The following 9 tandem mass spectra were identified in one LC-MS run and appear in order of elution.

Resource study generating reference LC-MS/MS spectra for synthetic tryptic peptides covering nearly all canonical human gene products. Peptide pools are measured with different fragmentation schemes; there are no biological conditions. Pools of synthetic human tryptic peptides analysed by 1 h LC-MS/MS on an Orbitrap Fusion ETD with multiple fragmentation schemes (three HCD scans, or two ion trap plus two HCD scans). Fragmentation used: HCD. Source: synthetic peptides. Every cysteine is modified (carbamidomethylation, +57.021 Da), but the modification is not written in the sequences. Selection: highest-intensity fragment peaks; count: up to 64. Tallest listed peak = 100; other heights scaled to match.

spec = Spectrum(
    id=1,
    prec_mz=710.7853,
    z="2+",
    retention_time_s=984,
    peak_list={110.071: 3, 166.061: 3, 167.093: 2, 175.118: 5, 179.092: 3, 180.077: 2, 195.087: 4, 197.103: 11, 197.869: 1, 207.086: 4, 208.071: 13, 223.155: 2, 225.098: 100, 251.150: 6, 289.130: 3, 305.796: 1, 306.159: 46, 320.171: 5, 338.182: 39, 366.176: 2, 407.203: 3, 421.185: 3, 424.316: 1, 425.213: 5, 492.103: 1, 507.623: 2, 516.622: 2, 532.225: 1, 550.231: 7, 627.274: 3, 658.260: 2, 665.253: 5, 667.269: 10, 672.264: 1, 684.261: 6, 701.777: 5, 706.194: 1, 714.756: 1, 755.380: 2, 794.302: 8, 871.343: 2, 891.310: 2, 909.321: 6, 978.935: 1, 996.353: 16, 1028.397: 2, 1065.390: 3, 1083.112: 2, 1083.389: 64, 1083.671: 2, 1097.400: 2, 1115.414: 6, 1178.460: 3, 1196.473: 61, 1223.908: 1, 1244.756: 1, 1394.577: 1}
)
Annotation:
175.118	y1
306.159	y2
421.185	y3
550.231	y4
665.253	y5
794.302	y6
909.321	y7
996.353	y8
1083.389	y9
1196.473	y10
667.269	y11 2+
225.098	b2
338.182	b3
425.213	b4
627.274	b6
871.343	b8
1115.414	b10
289.130	y2-NH3
532.225	y4-H2O
891.310	y7-H2O
1065.390	y9-H2O
1178.460	y10-H2O
658.260	y11-H2O 2+
207.086	b2-H2O
320.171	b3-H2O
407.203	b4-H2O
1097.400	b10-H2O
197.103	a2
701.777	precursor-H2O 2+
223.155	internal-HL-CO
251.150	internal-HL
110.071	immonium H
Plausible peptides:
* SHLSSDEDEDMR	99%
Matched intensity: 88%
Measured neutral mass: 1419.556 Da
Order not shown by the fragments: none

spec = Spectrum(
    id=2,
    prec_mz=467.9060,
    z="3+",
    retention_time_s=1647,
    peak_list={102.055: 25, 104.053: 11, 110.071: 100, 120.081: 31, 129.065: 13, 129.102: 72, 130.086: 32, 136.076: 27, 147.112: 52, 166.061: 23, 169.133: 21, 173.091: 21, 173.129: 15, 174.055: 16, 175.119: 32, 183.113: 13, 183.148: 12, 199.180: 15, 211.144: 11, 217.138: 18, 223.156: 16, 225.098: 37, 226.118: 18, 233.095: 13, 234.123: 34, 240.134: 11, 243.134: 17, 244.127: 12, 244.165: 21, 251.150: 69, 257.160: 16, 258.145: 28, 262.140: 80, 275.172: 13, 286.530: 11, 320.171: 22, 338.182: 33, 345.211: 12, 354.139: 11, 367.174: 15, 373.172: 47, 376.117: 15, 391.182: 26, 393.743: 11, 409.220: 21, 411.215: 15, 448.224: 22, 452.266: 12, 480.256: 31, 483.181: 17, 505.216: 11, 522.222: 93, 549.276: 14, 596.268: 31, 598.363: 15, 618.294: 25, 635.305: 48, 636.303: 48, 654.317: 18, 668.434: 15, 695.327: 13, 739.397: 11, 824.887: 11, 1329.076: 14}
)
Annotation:
147.112	y1
262.140	y2
391.182	y3
522.222	y4
635.305	y5
251.150	b2
338.182	b3
409.220	b4
480.256	b5
654.317	b7
129.102	y1-H2O
130.086	y1-NH3
244.127	y2-H2O
373.172	y3-H2O
320.171	b3-H2O
549.276	b6-H2O
636.303	b7-H2O
223.156	a2
225.098	internal-HS
367.174	internal-HSAA
376.117	internal-MED
102.055	immonium E
104.053	immonium M
110.071	immonium H
Plausible peptides:
* IHSAASSLIMEDK	99%
Matched intensity: 57%
Measured neutral mass: 1400.696 Da
Order not shown by the fragments: I1-H2

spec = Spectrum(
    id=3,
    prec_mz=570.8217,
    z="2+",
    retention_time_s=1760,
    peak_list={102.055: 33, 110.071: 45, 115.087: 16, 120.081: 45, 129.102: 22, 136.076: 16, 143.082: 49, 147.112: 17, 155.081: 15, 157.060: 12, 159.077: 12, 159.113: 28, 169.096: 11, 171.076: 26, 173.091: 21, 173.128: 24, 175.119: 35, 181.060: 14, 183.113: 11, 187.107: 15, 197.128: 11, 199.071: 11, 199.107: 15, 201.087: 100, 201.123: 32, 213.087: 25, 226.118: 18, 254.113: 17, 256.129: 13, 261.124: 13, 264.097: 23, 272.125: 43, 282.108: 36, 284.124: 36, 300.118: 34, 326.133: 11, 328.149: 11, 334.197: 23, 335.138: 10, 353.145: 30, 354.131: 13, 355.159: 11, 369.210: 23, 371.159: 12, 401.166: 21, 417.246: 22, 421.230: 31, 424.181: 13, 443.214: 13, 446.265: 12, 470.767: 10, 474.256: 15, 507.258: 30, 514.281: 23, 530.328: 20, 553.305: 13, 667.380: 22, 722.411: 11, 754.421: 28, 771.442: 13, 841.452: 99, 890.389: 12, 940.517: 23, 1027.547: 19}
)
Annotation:
175.119	y1
417.246	y3
530.328	y4
667.380	y5
334.197	y5 2+
754.421	y6
841.452	y7
421.230	y7 2+
940.517	y8
470.767	y8 2+
1027.547	y9
514.281	y9 2+
201.123	b2
474.256	b5
183.113	b2-H2O
369.210	b4-H2O
173.128	a2
102.055	immonium E
110.071	immonium H
Plausible peptides:
* LSVSSHILER	99%
Matched intensity: 36%
Measured neutral mass: 1139.629 Da
Order not shown by the fragments: L8-E9

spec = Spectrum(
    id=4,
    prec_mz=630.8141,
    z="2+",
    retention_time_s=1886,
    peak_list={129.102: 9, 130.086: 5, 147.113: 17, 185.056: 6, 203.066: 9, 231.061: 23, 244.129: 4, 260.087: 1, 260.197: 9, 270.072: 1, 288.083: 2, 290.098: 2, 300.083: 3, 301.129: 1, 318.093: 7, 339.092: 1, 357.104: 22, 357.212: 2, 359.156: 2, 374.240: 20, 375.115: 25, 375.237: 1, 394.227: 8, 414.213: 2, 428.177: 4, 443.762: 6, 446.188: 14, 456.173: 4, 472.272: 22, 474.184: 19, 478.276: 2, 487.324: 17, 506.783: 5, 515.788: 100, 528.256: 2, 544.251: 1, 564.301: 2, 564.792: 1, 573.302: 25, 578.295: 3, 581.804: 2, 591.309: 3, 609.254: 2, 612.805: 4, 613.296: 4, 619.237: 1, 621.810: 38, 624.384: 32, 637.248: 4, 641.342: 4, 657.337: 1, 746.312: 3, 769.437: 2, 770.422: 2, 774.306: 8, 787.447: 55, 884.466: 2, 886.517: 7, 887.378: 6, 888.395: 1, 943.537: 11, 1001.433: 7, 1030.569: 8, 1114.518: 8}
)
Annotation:
147.113	y1
260.197	y2
374.240	y3
487.324	y4
624.384	y5
787.447	y6
394.227	y6 2+
886.517	y7
443.762	y7 2+
943.537	y8
472.272	y8 2+
1030.569	y9
515.788	y9 2+
573.302	y10 2+
231.061	b2
318.093	b3
375.115	b4
474.184	b5
637.248	b6
774.306	b7
1001.433	b9
1114.518	b10
129.102	y1-H2O
130.086	y1-NH3
357.212	y3-NH3
770.422	y6-NH3
506.783	y9-H2O 2+
564.301	y10-H2O 2+
564.792	y10-NH3 2+
300.083	b3-H2O
357.104	b4-H2O
456.173	b5-H2O
619.237	b6-H2O
203.066	a2
290.098	a3
446.188	a5
609.254	a6
746.312	a7
621.810	precursor-H2O 2+
244.129	internal-SGV
260.087	internal-DSG
301.129	internal-YH
359.156	internal-DSGV
414.213	internal-YHI
478.276	internal-HINL
528.256	internal-YHIN
Plausible peptides:
* DDSGVYHINLK	99%
Matched intensity: 92%
Measured neutral mass: 1259.614 Da
Order not shown by the fragments: none

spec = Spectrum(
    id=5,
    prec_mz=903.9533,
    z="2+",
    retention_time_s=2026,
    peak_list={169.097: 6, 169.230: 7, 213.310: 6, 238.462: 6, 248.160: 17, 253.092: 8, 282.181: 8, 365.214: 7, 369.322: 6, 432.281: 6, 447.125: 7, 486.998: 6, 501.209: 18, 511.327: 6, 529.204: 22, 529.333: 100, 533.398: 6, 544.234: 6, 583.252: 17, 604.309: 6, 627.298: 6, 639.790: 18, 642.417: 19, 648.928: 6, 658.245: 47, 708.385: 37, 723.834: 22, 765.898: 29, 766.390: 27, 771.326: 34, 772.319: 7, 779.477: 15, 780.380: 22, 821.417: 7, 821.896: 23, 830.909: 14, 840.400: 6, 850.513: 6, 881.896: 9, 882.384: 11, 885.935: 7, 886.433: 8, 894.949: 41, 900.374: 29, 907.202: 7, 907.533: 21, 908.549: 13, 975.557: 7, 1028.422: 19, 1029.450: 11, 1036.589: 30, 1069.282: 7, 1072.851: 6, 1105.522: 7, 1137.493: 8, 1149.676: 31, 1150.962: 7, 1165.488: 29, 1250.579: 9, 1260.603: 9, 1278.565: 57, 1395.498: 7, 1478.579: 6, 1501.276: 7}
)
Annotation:
248.160	y2
432.281	y4
529.333	y5
642.417	y6
779.477	y7
850.513	y8
907.533	y9
1036.589	y10
708.385	y13 2+
765.898	y14 2+
529.204	b4
658.245	b5
771.326	b6
900.374	b7
1028.422	b9
1165.488	b10
583.252	b10 2+
1278.565	b11
639.790	b11 2+
723.834	b13 2+
780.380	b14 2+
830.909	b15 2+
511.327	y5-H2O
821.417	y15-H2O 2+
821.896	b15-H2O 2+
501.209	a4
1137.493	a10
1250.579	a11
894.949	precursor-H2O 2+
169.097	internal-PA
253.092	internal-DH
282.181	internal-LPA
Plausible peptides:
* FEDHEIEGAHLPALTK	99%
Matched intensity: 73%
Measured neutral mass: 1805.892 Da
Order not shown by the fragments: F1-E2

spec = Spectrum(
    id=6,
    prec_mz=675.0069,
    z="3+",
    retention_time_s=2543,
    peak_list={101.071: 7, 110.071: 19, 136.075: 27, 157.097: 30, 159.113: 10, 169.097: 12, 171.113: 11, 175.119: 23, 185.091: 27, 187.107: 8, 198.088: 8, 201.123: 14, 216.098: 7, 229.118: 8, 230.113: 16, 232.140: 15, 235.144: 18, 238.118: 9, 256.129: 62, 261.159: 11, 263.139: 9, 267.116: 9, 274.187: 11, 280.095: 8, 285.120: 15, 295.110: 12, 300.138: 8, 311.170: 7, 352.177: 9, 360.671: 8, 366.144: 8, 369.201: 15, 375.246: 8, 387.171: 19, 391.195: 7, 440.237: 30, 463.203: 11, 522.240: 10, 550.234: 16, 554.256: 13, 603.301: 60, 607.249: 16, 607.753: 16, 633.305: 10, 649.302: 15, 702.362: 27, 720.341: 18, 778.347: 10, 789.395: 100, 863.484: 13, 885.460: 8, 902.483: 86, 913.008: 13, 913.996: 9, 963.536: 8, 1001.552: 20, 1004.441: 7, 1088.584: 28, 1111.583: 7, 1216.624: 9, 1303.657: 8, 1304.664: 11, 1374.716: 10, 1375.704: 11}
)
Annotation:
175.119	y1
232.140	y2
369.201	y3
440.237	y4
603.301	y5
702.362	y6
789.395	y7
902.483	y8
1001.552	y9
1088.584	y10
1303.657	y12
1374.716	y13
185.091	b2
256.129	b3
387.171	b4
550.234	b5
649.302	b6
720.341	b7
352.177	y3-NH3
885.460	y8-NH3
238.118	b3-H2O
1004.441	b10-H2O
157.097	a2
522.240	a5
159.113	internal-SV-CO
169.097	internal-PA
171.113	internal-VA
187.107	internal-SV
198.088	internal-SQ-H2O
201.123	internal-LS
216.098	internal-SQ
235.144	internal-YV-CO
263.139	internal-YV
267.116	internal-MY-CO
295.110	internal-MY
300.138	internal-PAM
463.203	internal-PAMY
633.305	internal-PAMYVA
101.071	immonium Q
110.071	immonium H
136.075	immonium Y
1304.664	y12 13C
Plausible peptides:
* SPAMYVASQSVLSVYAHGR	98%
Matched intensity: 79%
Measured neutral mass: 2021.999 Da
Order not shown by the fragments: S1-P2, S8-Q9

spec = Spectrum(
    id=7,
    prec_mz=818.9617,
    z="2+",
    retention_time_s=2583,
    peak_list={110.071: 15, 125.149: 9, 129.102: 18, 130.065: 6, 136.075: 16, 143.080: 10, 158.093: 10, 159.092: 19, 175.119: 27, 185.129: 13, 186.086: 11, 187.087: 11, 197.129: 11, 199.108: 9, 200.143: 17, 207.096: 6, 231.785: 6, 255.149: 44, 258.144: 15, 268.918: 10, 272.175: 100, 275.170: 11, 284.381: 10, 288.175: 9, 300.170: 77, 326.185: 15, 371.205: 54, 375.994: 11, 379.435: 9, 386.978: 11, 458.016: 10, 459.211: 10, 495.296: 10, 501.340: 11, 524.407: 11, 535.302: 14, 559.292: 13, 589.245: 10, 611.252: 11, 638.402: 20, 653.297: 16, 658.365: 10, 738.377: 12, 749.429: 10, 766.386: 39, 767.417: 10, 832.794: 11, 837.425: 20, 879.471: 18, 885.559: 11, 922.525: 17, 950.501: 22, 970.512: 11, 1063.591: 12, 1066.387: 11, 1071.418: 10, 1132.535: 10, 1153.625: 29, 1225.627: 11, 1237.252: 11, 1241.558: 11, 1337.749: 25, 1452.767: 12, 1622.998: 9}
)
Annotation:
275.170	y2
501.340	y4
638.402	y5
1153.625	y12
1337.749	y14
300.170	b2
371.205	b3
129.102	y1-H2O
258.144	y2-NH3
272.175	a2
110.071	immonium H
159.092	immonium W
Plausible peptides:
* WLALGSSGGGLHLIQK	90%
Matched intensity: 37%
Measured neutral mass: 1635.909 Da
Order not shown by the fragments: W1-L2, G5-L11, Q15-K16

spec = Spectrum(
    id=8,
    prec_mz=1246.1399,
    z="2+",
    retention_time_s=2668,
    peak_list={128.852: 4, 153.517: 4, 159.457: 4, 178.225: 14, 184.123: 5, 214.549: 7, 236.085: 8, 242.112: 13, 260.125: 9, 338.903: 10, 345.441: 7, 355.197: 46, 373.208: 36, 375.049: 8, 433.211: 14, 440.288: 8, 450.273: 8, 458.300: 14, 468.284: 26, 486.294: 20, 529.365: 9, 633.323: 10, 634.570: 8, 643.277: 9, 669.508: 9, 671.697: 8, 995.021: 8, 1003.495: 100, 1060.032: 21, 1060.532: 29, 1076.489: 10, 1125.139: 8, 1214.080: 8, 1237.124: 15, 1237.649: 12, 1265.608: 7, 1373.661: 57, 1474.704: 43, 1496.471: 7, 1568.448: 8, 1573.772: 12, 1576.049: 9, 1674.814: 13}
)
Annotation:
1076.489	y10
1373.661	y13
1474.704	y14
1573.772	y15
1674.814	y16
1003.495	y19 2+
1060.032	y20 2+
260.125	b3
373.208	b4
486.294	b5
242.112	b3-H2O
355.197	b4-H2O
468.284	b5-H2O
1237.124	precursor-H2O 2+
633.323	internal-PSFTVT
1060.532	y20 2+ 13C
Plausible peptides:
* SATLLPSFTVTPTVTESTGTTSHR	90%
Matched intensity: 67%
Measured neutral mass: 2490.265 Da
Order not shown by the fragments: S1-T3, P6-F8, P12-V14, T15-R24

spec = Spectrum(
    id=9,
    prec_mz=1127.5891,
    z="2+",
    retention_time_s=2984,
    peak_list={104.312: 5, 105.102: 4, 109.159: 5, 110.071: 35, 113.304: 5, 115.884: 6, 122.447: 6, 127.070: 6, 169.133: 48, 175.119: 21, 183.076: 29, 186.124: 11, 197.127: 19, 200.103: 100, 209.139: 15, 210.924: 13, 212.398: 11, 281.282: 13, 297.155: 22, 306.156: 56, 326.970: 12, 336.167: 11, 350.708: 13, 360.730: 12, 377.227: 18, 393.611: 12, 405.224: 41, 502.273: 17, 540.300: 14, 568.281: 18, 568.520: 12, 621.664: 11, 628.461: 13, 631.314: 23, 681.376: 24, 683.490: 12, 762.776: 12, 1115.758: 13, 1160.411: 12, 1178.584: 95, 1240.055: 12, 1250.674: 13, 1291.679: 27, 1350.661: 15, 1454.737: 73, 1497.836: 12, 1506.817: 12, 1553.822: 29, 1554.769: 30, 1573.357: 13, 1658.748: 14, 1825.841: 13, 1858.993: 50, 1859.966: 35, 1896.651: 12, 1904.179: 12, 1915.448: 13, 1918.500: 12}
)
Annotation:
175.119	y1
1178.584	y9
1291.679	y10
1454.737	y11
1553.822	y12
200.103	b2
297.155	b3
183.076	b2-NH3
306.156	internal-PAH
405.224	internal-VPAH
631.314	internal-PLYQE
681.376	internal-PAHVYL
110.071	immonium H
Plausible peptides:
* AQPVPAHVYLPLYQEIMER	90%
Matched intensity: 47%
Measured neutral mass: 2253.164 Da
Order not shown by the fragments: A1-Q2, V4-H7, P11-E18